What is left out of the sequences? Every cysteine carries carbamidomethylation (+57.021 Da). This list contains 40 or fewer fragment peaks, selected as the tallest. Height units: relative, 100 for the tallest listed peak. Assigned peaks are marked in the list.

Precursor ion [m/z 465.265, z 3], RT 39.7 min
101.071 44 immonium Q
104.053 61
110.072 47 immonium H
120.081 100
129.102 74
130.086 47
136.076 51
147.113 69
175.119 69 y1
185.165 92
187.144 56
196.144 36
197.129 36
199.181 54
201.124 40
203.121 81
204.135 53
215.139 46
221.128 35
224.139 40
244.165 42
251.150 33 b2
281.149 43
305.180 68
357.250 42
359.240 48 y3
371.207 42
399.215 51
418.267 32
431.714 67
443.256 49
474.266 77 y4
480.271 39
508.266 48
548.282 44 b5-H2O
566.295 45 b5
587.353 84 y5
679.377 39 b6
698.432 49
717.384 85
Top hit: LHEVSIQLDLAR 99%
Mods: none | Formula: C61H104N18O19 | Calculated mass: 1392.7725 Da | Protein: Uncharacterized protein (PSYICH_LOCUS8015, A0A9P0CVC3) | Location: 1203-1214 | Organism: Psylliodes chrysocephalus | Stretches of unproven order: L1-H2, E3-S5, L10-A11

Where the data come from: Sample from Psylliodes chrysocephalus. Conditions of this sample: material: whole body, adult females (pool of 4). Cleavage enzyme: trypsin. The spectra come from Q Exactive, and fragmentation was by HCD.